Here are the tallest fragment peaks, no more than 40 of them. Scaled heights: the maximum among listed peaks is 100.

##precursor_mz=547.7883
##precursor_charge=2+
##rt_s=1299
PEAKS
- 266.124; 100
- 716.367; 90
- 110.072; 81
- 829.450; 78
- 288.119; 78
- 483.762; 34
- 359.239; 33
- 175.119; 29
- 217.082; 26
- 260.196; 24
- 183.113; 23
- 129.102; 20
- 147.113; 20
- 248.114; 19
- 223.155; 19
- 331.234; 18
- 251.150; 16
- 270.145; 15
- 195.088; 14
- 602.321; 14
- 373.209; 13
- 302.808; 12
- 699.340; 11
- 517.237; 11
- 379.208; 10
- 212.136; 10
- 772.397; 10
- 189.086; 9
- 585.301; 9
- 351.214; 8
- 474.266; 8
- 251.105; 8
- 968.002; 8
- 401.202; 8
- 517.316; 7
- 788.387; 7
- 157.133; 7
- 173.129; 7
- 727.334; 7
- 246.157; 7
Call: AGHINQDLAR, 0.99
Error: -0.7 ppm | Share of listed intensity explained: 62% | Cleavages seen: 8 of 9 | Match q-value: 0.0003 | Precursor neutral mass: 1093.562 Da
Peaks accounted for:
175.119 → y1 +R
246.157 → y2 +A
359.239 → y3 +L
474.266 → y4 +D
602.321 → y5 +Q
716.367 → y6 +N
829.450 → y7 +I
483.762 → y8++ +H
266.124 → b3 +AGH
379.208 → b4 +I
585.301 → y5-NH3
699.340 → y6-NH3
248.114 → b3-H2O
351.214 → a4
195.088 → int GH
223.155 → int HI-CO
251.150 → int HI
110.072 → immonium H

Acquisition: Enzyme used for proteolysis: trypsin.